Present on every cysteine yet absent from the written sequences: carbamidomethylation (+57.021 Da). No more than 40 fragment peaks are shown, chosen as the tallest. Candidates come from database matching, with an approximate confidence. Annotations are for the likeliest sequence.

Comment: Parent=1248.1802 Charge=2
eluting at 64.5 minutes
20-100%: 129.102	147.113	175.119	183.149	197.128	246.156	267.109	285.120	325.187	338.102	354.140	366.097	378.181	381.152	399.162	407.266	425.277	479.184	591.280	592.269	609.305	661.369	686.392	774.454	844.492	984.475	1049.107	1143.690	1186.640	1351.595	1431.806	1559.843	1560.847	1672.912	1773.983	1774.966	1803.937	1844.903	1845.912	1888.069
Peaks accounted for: y1 +K (147.113); y3 +CA (378.181); y6 +GLI (661.369); y7 +L (774.454); y10 +KQL (1143.690); y14 (1559.843); y16 +TL (1773.983); y19^2 +PII (1049.107); b2 +[Acetyl]-NQ (285.120); b3 +N (399.162); b5 +PI (609.305); y1-H2O (129.102); b2-H2O (267.109); b3-H2O (381.152); b4-NH3 (479.184); b5-NH3 (592.269); internal-NPI (325.187); internal-PIIT (425.277); y14 13C (1560.847)
Peptide matches:
#1 [Acetyl]-NQNPIITLETADKQLLGLICAK (fair, 70%)
Neutral mass: 2494.346 Da

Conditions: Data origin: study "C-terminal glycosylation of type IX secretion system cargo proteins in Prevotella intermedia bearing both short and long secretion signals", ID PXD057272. Sample source (organism): Prevotella intermedia ATCC 25611 = DSM 20706. Conditions of this sample: strain: ATCC 25611; medium: brain-heart infusion and tryptic soy broth with hemin, vitamin K and cysteine; time: 24 h growth. Proteins were digested with trypsin. What were the spectra measured on? Orbitrap Fusion Lumos.